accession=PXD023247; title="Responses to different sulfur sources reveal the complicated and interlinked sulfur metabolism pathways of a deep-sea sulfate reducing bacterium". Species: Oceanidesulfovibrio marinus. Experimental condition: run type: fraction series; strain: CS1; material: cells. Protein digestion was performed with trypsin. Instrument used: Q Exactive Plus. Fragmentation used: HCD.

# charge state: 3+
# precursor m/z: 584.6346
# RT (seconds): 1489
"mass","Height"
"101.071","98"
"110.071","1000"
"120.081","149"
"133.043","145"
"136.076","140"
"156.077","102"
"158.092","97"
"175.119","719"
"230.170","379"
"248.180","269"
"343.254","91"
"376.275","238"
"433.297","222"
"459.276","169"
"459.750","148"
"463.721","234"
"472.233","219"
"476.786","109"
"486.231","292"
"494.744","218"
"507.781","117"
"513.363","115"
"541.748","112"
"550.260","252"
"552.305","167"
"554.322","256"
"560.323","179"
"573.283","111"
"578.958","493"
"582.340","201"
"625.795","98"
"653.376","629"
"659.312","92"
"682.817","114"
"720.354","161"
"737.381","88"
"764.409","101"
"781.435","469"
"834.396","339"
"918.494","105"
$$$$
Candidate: (+229.16)-GTATC(+57.02)NHQAFFIR (confidence 99%)
Mods: a TMT 6/10/11-plex tag on the N-terminus and carbamidomethylation on C5
Elemental formula: C74[13C]4H119N22[15N]O21S
Calculated monoisotopic mass: 1750.8776 Da
Bond coverage: 9 of 12
Neutral mass: 1750.882 Da
Stretches of unproven order: G1-A3, F11-I12
What each peak is: 175.119 y1 | 582.340 y4 | 653.376 y5 | 781.435 y6 | 918.494 y7 | 459.750 y7++ | 459.276 b3 | 560.323 b4 | 720.354 b5 | 834.396 b6 | 486.231 b7++ | 550.260 b8++ | 659.312 b10++ | 158.092 y1-NH3 | 764.409 y6-NH3 | 541.748 b8-NH3++ | 578.958 p-NH3+++ | 101.071 imm Q | 110.071 imm H | 120.081 imm F | 133.043 imm C(cam) | 230.170 tag ion